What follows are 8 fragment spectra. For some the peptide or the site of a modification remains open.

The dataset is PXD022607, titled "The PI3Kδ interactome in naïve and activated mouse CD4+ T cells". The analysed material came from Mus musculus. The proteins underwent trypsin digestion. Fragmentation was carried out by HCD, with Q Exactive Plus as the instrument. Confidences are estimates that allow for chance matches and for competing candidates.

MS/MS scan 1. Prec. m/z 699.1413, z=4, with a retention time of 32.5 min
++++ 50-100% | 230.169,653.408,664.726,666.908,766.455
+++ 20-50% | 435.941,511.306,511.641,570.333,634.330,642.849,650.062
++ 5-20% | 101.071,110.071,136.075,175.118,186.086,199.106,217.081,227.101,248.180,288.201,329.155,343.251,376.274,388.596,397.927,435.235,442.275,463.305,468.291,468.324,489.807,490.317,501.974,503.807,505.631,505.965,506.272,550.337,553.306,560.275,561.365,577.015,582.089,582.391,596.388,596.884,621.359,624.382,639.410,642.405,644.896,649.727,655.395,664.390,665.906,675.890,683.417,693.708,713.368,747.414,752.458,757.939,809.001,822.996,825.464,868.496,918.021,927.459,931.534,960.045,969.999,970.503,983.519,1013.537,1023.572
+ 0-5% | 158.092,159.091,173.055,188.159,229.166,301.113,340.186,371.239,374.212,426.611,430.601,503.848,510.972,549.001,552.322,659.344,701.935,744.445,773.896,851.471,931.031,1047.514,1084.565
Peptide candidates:
1) (tmt)-K(tmt)K(ac)IHNANPELTDGQIQAM(ox)LR (0.85)
Matched peaks:
230.169 → tag ion
634.330 → y5
570.333 → y5-CH4SO
511.641 → b9³⁺
175.118 → y1
442.275 → y4-CH4SO
506.272 → y4
683.417 → y6-CH4SO
868.496 → y8-CH4SO
747.414 → y6
644.896 → b7-H2O²⁺
931.534 → b12²⁺
101.071 → immonium Q
561.365 → b5²⁺
110.071 → immonium H
983.519 → y9-CH4SO
288.201 → y2
757.939 → b9-H2O²⁺
435.235 → y3
596.884 → b6²⁺
621.359 → b12³⁺
960.045 → b13²⁺
1047.514 → y9
1084.565 → y10-CH4SO
374.212 → y6²⁺
158.092 → y1-NH3
371.239 → y3-CH4SO

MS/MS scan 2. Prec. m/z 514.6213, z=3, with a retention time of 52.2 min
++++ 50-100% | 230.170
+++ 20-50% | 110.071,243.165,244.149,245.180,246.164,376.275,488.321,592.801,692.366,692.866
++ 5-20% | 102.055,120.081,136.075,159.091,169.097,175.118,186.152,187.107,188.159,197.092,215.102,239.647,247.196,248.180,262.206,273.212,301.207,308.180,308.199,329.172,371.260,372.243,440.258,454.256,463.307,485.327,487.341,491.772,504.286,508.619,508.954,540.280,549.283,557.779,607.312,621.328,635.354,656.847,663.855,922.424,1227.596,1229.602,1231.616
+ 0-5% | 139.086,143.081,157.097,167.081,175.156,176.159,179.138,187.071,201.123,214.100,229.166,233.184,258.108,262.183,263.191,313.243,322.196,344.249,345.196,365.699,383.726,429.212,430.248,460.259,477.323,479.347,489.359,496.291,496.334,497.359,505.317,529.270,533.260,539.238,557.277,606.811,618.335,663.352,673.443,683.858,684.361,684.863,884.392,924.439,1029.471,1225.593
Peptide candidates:
1) (tmt)-AAIISAEGDSK(tmt) plus a sodium ion in place of a proton (+21.982 Da), site not determined (0.40)
Matched peaks:
230.170 → tag ion
376.275 → y1
463.307 → y2
485.327 → b3
372.243 → b2
301.207 → b1
635.354 → y4
508.954 → prec-H2O³⁺+i
508.619 → prec-H2O³⁺
621.328 → y10²⁺
273.212 → a1
529.270 → y8²⁺
429.212 → y6²⁺
344.249 → a2

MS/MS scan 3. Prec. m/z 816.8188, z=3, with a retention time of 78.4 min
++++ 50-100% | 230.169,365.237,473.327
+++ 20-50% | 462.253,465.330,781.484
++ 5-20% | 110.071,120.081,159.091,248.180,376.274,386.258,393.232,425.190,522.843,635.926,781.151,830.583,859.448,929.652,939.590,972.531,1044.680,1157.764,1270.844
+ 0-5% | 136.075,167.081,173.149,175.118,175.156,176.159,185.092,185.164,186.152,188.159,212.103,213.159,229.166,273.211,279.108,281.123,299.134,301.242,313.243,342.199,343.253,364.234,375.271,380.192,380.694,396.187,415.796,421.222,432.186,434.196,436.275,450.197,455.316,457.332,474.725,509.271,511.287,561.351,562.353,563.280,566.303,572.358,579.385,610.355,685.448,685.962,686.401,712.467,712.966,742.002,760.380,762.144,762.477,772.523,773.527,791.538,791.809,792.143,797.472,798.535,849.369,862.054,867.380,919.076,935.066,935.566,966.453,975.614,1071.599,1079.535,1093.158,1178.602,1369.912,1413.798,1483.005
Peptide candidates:
1) (tmt)-YC(cam)P(ox)NSVLVIIDVK(tmt)PK(tmt) (0.70)
Matched peaks:
365.237 → a1
230.169 → tag ion
473.327 → y2
465.330 → y4²⁺
393.232 → b1
376.274 → y1
1044.680 → y5
1157.764 → y6
830.583 → y3
929.652 → y4
1270.844 → y7
939.590 → y13-H2O²⁺
522.843 → y5²⁺
635.926 → y7²⁺
455.316 → y2-H2O
457.332 → internal VK(tmt)
579.385 → y6²⁺
415.796 → y3²⁺
966.453 → b6
213.159 → internal VL
185.164 → internal VL-CO
742.002 → y9²⁺
572.358 → internal DVK(tmt)
136.075 → immonium Y
1079.535 → b7
1369.912 → y8
342.199 → internal IID
849.369 → b5-H2O
867.380 → b5
1178.602 → b8
791.538 → y10²⁺
1483.005 → y9

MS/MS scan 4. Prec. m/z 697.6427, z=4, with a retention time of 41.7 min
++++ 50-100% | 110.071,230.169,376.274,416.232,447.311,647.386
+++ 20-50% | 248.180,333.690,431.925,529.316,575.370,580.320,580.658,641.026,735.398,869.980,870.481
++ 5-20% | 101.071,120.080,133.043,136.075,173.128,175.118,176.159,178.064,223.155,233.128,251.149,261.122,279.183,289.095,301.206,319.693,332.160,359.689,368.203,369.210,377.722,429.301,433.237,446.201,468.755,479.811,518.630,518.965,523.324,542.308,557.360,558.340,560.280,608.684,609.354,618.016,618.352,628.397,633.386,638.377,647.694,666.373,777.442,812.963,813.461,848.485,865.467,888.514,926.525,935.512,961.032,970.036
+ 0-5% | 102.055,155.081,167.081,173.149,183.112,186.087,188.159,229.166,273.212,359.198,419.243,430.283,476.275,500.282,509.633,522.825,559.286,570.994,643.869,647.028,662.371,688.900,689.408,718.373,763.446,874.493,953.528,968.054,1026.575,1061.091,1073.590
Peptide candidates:
1) (tmt)-ADLHAQAK(tmt)PYANISLC(cam)QAK(tmt) selected as M+1 (0.99)
Matched peaks:
230.169 → tag ion
447.311 → y2
376.274 → y1
416.232 → b2
647.386 → b8²⁺
110.071 → immonium H
735.398 → y4
580.658 → b12³⁺+i
333.690 → b4²⁺
529.316 → b3
575.370 → y3
580.320 → b12³⁺
870.481 → b12²⁺+i
431.925 → b8³⁺
869.980 → b12²⁺
133.043 → immonium C(cam)
666.373 → b4
433.237 → b6²⁺
558.340 → y3-NH3
935.512 → y6
848.485 → y5
369.210 → b5²⁺
518.965 → b10³⁺+i
136.075 → immonium Y
446.201 → internal PYAN
542.308 → b11³⁺
961.032 → b14-H2O²⁺
557.360 → y3-H2O
638.377 → b8-H2O²⁺
518.630 → b10³⁺
289.095 → internal C(cam)Q
101.071 → immonium Q
359.689 → y4-NH3²⁺
618.352 → b13³⁺+i
628.397 → internal AQAK(tmt)
468.755 → b7²⁺
251.149 → internal LH
261.122 → internal PY
865.467 → b6
368.203 → y4²⁺
429.301 → y2-H2O
813.461 → b11²⁺+i
926.525 → b13²⁺
233.128 → internal PY-CO
970.036 → b14²⁺
777.442 → b10²⁺
812.963 → b11²⁺
301.206 → b1
618.016 → b13³⁺
332.160 → internal PYA
223.155 → internal LH-CO
559.286 → internal PYANI
186.087 → internal AN
273.212 → a1
718.373 → y4-NH3
647.028 → b14³⁺
430.283 → y2-NH3
1061.091 → y15²⁺
1026.575 → b15²⁺

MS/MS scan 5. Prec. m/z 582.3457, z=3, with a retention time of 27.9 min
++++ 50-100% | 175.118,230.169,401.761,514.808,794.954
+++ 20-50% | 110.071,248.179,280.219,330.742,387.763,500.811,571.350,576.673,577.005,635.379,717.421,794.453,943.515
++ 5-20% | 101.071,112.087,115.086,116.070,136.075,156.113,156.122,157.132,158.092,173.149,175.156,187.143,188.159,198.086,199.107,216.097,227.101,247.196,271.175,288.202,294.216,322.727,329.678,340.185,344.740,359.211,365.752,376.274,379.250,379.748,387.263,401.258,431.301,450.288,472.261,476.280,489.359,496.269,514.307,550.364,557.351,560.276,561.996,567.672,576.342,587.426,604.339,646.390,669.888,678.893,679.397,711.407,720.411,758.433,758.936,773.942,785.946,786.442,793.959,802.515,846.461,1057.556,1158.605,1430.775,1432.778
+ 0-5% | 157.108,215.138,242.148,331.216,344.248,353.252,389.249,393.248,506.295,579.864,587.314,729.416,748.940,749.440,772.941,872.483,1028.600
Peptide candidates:
1) (tmt)-K(tmt)VNP(ox)EVQSTLR (0.65)
Matched peaks:
175.118 → y1
230.169 → tag ion
571.350 → b6²⁺
577.005 → prec-NH3³⁺+i
635.379 → b7²⁺
576.673 → prec-NH3³⁺
604.339 → y5
158.092 → y1-NH3
576.342 → prec-H2O³⁺
294.216 → b1²⁺
476.280 → y4
271.175 → y2-NH3
669.888 → b8-H2O²⁺
679.397 → b8²⁺+i
720.411 → b9-H2O²⁺
1158.605 → y10
678.893 → b8²⁺
101.071 → immonium Q
112.087 → immonium R-NH3
288.202 → y2
587.426 → b1
389.249 → y3
587.314 → y5-NH3
157.108 → y1-H2O
729.416 → b9²⁺

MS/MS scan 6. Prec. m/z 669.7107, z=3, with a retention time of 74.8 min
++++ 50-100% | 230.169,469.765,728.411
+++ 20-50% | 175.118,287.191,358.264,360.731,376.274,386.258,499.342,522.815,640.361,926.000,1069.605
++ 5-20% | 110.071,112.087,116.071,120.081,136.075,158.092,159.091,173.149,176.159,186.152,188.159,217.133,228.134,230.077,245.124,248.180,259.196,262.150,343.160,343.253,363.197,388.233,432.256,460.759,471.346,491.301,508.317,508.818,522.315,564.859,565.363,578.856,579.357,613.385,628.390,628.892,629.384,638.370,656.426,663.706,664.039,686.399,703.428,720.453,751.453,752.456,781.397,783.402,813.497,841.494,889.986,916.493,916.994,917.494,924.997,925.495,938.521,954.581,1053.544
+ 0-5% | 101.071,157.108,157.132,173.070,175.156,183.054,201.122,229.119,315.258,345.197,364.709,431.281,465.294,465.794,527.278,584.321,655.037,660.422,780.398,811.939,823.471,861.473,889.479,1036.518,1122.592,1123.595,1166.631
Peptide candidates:
1) (tmt)-GVINDILDW(diox)K(tmt)TSR (0.90)
Matched peaks:
728.411 → b5
230.169 → tag ion
469.765 → y5²⁺
386.258 → b2
175.118 → y1
640.361 → y8²⁺
287.191 → b1
499.342 → b3
360.731 → y4²⁺
358.264 → a2
1069.605 → b8
664.039 → prec-NH3³⁺
841.494 → b6
159.091 → immonium W
613.385 → b4
262.150 → y2
158.092 → y1-NH3
938.521 → y5
460.759 → y5-H2O²⁺
343.160 → internal IND
230.077 → internal ND
228.134 → internal IN
720.453 → y4
663.706 → prec-H2O³⁺
703.428 → y4-NH3
1053.544 → y6
245.124 → y2-NH3
259.196 → a1
112.087 → immonium R-NH3
813.497 → a6
954.581 → b7
363.197 → y3
471.346 → a3
229.119 → internal DI
1166.631 → y7
527.278 → y6²⁺
201.122 → internal DI-CO
1036.518 → y6-NH3
157.108 → y1-H2O

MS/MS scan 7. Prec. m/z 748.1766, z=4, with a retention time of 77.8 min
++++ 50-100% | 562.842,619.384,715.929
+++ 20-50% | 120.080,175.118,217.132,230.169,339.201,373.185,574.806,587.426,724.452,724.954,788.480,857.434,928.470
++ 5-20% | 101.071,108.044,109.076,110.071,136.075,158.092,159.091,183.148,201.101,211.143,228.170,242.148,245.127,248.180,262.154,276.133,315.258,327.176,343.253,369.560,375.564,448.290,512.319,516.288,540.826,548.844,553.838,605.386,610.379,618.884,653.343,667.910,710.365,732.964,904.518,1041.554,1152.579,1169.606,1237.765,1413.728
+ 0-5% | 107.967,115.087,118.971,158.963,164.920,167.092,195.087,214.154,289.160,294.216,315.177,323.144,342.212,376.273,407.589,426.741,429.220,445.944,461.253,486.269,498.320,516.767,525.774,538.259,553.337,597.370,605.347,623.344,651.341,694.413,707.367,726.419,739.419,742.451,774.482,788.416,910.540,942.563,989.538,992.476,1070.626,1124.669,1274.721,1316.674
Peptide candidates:
1) (tmt)-K(tmt)PPNQTLPLQPFQLAFGHQVNR selected as M+1 (0.99)
Matched peaks:
619.384 → b7²⁺
562.842 → b6²⁺
230.169 → tag ion
175.118 → y1
217.132 → internal PF-CO
788.480 → b10²⁺
928.470 → y8
724.954 → b9²⁺+i
724.452 → b9²⁺
339.201 → internal PLQ
857.434 → y7
587.426 → b1
373.185 → internal QPF
120.080 → immonium F
183.148 → internal LP-CO
101.071 → immonium Q
211.143 → internal LP
710.365 → y6
553.838 → b6-H2O²⁺
1041.554 → y9
245.127 → internal PF
512.319 → b5²⁺
1169.606 → y10
667.910 → b8²⁺
610.379 → b7-H2O²⁺
110.071 → immonium H
1237.765 → b7
516.288 → y4
1413.728 → y12
448.290 → b4²⁺
327.176 → y5²⁺
276.133 → internal FQ
1152.579 → y10-NH3
653.343 → y5
158.092 → y1-NH3
242.148 → internal LQ
429.220 → y7²⁺
538.259 → internal PPNQT
289.160 → y2
651.341 → internal PPNQTL
323.144 → internal GHQ
910.540 → b12²⁺
1124.669 → b6
294.216 → b1²⁺
1316.674 → y11
486.269 → internal LQPF
214.154 → internal LQ-CO
707.367 → y12²⁺
167.092 → internal GH-CO
195.087 → internal GH

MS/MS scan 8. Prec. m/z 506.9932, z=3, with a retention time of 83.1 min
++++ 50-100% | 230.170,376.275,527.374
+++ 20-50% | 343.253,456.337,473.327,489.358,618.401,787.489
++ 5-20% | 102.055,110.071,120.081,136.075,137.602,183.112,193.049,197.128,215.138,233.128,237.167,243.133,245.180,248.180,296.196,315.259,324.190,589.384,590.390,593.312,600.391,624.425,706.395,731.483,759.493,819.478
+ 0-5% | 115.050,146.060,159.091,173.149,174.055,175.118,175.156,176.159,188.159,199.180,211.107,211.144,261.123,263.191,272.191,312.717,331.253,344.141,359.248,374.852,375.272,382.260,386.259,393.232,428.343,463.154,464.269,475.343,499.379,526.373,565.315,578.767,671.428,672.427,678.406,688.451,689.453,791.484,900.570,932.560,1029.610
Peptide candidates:
1) (tmt)-ILAPYLEIK(tmt) selected as M+1 (0.99)
Matched peaks:
527.374 → b3
376.275 → y1
230.170 → tag ion
489.358 → y2
456.337 → b2
787.489 → b5
618.401 → y3
343.253 → b1
759.493 → a5
315.259 → a1
215.138 → internal LE-CO
731.483 → y4
600.391 → y3-H2O
136.075 → immonium Y
243.133 → internal LE
245.180 → y2²⁺
624.425 → b4
102.055 → immonium E
233.128 → internal PY-CO
499.379 → a3
428.343 → a2
900.570 → b6
261.123 → internal PY
359.248 → y1-NH3
1029.610 → b7